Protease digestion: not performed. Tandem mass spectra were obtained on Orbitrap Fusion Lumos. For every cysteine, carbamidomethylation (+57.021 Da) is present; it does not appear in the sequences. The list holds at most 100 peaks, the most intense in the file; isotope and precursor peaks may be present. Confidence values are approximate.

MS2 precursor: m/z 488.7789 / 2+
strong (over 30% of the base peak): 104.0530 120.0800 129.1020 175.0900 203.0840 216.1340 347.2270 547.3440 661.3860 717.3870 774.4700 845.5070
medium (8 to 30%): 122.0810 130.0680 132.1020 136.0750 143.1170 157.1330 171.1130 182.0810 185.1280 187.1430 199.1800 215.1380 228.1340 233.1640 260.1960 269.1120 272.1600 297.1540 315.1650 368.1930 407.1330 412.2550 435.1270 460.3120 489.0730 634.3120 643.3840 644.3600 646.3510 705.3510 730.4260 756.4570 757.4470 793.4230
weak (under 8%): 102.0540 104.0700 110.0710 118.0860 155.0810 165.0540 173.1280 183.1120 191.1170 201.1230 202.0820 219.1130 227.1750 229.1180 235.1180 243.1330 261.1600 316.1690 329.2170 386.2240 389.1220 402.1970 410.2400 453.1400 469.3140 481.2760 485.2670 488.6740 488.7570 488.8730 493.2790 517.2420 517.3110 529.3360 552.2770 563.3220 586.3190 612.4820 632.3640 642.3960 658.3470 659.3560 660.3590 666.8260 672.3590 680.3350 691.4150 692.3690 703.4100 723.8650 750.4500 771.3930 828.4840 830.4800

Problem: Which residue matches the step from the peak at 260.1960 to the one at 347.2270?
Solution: Difference 87.0310, in line with serine (S) (residue mass 87.0320).

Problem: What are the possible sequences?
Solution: MAINSISKL - 0.99

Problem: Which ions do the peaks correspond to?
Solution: 132.1020: y1, 260.1960: y2, 347.2270: y3, 460.3120: y4, 547.3440: y5, 661.3860: y6, 774.4700: y7, 845.5070: y8, 203.0840: b2, 517.2420: b5, 329.2170: y3-H2O, 529.3360: y5-H2O, 644.3600: y6-NH3, 756.4570: y7-H2O, 757.4470: y7-NH3, 828.4840: y8-NH3, 175.0900: a2, 157.1330: internal AI-CO, 173.1280: internal SI-CO, 183.1120: internal SI-H2O, 185.1280: internal AI, 201.1230: internal SI, 202.0820: internal NS, 216.1340: internal SK, 228.1340: internal IN, 297.1540: internal INS-H2O, 315.1650: internal INS, 402.1970: internal NSIS, 104.0530: immonium M, 316.1690: internal INS iso1